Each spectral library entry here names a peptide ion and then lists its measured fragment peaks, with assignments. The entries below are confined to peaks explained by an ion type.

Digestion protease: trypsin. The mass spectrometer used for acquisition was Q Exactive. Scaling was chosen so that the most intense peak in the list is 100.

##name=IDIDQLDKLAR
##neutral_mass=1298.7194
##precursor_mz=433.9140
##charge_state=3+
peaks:
- 958.529/26 y8
- 843.507/13 y7
- 715.446/30 y6
- 602.363/35 y5
- 487.335/38 y4
- 479.770/10 y8 2+
- 413.745/19 y7-NH3 2+
- 359.241/13 y3
- 246.157/12 y2
- 229.118/29 b2
- 201.123/100 a2
- 175.119/45 y1
Confidence: very high

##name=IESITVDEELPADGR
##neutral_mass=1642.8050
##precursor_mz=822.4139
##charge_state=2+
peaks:
- 1401.688/10 y13
- 1201.570/42 y11
- 1100.522/26 y10
- 1001.453/50 y9
- 886.427/36 y8
- 757.384/19 y7
- 628.342/30 y6
- 515.257/62 y5
- 498.230/13 y5-NH3
- 330.167/31 b3
- 312.156/54 b3-H2O
- 302.171/12 a3
- 245.077/9 int DE
- 243.134/55 b2
- 232.140/100 y2
- 217.082/13 int ES
- 215.139/46 a2
- 201.123/21 int SI
- 199.072/10 int ES-H2O
- 175.119/15 y1
- 173.128/29 int SI-CO
Confidence: very high

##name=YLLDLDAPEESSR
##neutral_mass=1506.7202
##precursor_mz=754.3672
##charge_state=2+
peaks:
- 1231.582/19 y11
- 1118.494/21 y10
- 1003.475/22 y9
- 890.385/30 y8
- 775.358/62 y7
- 704.320/38 y6
- 277.154/42 b2
- 249.160/79 a2
- 175.119/26 y1
- 136.076/100 immonium Y
Confidence: very high

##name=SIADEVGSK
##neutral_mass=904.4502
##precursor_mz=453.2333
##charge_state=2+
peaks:
- 705.340/30 y7
- 634.306/4 y6
- 519.277/6 y5
- 390.234/9 y4
- 316.113/10 int ADE
- 291.165/18 y3
- 234.145/4 y2
- 201.124/9 b2
- 187.071/7 int AD
- 173.128/100 a2
- 147.112/5 y1
- 129.102/7 y1-H2O
Confidence: very high